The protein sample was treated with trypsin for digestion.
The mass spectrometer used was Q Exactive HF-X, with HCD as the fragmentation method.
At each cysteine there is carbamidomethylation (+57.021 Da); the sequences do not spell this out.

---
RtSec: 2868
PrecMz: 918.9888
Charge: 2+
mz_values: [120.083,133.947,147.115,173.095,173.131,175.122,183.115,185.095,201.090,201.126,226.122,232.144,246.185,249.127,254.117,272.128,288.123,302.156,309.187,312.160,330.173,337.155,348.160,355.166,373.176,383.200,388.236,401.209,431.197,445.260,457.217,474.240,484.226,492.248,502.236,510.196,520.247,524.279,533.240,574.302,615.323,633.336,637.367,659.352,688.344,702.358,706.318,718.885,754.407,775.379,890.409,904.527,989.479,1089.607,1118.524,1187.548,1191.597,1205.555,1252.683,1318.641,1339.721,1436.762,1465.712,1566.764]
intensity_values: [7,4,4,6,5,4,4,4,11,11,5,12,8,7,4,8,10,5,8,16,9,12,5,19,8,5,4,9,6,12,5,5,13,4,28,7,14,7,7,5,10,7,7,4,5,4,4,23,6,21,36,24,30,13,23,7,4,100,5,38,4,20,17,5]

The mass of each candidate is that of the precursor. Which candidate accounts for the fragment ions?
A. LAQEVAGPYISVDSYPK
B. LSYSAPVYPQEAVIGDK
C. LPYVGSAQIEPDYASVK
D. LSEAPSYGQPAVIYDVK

D, peptide LSEAPSYGQPAVIYDVK. Compare the matched b and y ions: 1 for A, 2 for B, 2 for C and 11 for D.

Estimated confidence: 0.99
Interpreted peaks:
| m/z | ion |
|---|---|
| 147.115 | y1 |
| 246.185 | y2 |
| 524.279 | y4 |
| 637.367 | y5 |
| 904.527 | y8 |
| 1089.607 | y10 |
| 1252.683 | y11 |
| 1339.721 | y12 |
| 1436.762 | y13 |
| 718.885 | y13(2+) |
| 754.407 | y14(2+) |
| 201.126 | b2 |
| 330.173 | b3 |
| 401.209 | b4 |
| 183.115 | b2-18 |
| 312.160 | b3-18 |
| 383.200 | b4-18 |
| 173.131 | a2 |
| 288.123 | internal SEA |
| 348.160 | internal PSY |
| 533.240 | internal PSYGQ |
| 659.352 | internal PAVIYD |
Probably co-isolated: EAATFISEVDSNEGGVGR [z=2] - y1 175.122, b2 201.090, y2 232.144, b3 272.128, b4 373.176, y4 388.236, y5 445.260, b5 520.247, y6 574.302, b6 633.336, y7 688.344, y8 775.379, y9 890.409, y10 989.479, y11 1118.524, y12 1205.555, y13 1318.641, y14 1465.712, y15 1566.764